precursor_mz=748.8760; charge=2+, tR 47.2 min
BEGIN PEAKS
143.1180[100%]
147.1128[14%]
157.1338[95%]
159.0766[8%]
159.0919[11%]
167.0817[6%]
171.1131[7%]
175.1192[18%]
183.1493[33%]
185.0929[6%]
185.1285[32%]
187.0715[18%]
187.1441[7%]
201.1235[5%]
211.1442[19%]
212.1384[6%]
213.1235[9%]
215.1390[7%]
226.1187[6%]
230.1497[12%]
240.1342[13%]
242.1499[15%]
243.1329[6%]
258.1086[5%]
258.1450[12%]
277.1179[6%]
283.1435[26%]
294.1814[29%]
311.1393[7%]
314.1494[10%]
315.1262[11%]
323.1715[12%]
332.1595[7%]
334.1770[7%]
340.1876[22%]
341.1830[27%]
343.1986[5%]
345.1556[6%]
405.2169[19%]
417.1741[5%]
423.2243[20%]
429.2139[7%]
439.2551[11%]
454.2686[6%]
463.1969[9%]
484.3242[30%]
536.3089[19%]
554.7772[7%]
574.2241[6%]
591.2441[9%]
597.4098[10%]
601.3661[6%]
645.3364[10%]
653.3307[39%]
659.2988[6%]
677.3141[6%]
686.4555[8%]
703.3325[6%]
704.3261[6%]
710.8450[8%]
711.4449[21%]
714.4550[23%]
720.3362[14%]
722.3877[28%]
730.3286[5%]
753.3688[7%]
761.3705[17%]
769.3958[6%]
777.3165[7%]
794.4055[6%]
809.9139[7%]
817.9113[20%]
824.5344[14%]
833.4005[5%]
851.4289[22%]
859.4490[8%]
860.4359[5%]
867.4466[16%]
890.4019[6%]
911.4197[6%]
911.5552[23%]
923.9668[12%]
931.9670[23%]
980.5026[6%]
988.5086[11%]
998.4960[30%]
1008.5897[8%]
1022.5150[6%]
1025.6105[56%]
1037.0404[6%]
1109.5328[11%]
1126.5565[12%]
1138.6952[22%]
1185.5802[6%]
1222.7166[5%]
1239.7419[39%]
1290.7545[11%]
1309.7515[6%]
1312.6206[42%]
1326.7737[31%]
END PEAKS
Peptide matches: {"AIGEQFEWIEFK": 0.99}
Mass error: +1.8 ppm; Matched intensity: 28%; Bond coverage: 10 of 11; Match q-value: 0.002; Species: Arabidopsis thaliana; Observed mass: 1495.737 Da; Termini: one end was not made by the enzyme; Stretches of unproven order: A1-I2
Fragment matches: a2 at 157.1338, y10 at 1312.6206, b2 at 185.1285, y7 at 998.4960, y2 at 294.1814, y5 at 722.3877, y6 at 851.4289, y3 at 423.2243, y4 at 536.3089, y3-H2O at 405.2169, b3 at 242.1499, y1 at 147.1128, y8 at 1126.5565, immonium W at 159.0919, y8-NH3 at 1109.5328, int. FEW at 463.1969, int. EWI at 429.2139, y8-H2O++ at 554.7772

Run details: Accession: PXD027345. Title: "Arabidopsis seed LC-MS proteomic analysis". Taxonomy: Arabidopsis thaliana. Sample details: strain: Columbia-0; material: germinating seeds; genotype: wild type; extract: total protein, chloroform/methanol precipitation, tryptic digest. Digestion protease: trypsin. MS instrument: Q Exactive HF | fragmentation: HCD.